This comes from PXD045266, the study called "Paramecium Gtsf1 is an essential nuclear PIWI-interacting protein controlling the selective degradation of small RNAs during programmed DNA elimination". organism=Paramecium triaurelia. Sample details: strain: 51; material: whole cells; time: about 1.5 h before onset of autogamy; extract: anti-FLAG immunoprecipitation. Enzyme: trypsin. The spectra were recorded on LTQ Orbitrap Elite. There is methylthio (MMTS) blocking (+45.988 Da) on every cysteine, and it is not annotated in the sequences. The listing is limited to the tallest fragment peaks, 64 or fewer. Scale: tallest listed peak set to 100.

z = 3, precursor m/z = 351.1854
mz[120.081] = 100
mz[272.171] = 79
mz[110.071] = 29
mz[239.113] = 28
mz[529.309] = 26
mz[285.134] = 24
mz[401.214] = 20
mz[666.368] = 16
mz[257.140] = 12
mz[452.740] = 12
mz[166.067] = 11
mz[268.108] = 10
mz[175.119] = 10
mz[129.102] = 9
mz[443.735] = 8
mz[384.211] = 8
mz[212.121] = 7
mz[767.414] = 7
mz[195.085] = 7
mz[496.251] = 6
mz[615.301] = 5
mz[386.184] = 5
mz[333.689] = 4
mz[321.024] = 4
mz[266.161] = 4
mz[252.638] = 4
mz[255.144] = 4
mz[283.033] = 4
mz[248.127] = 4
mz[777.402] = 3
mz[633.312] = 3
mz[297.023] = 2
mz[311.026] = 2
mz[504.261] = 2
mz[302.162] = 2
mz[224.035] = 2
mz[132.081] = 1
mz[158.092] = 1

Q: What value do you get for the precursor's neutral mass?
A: The neutral mass is 1050.534 Da, from (m/z − 1.00728) × 3.

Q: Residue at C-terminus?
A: Arginine, i.e. R.

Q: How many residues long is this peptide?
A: It contains 8 residues.

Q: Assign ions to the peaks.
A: y1 175.119; y2 272.171; y3 401.214; y4 529.309; y5 666.368; y5²⁺ 333.689; y6 767.414; y6²⁺ 384.211; y7²⁺ 452.740; y7³⁺ 302.162; b2 285.134; b3 386.184; y1-NH3 158.092; y2-NH3 255.144; y7-H2O²⁺ 443.735; a2 257.140; internal HT 239.113; internal HK 266.161; internal THKE 496.251; imm H 110.071; imm F 120.081

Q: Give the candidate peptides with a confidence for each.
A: FHTHKEPR
Posterior probability: 99%
Close rivals: none close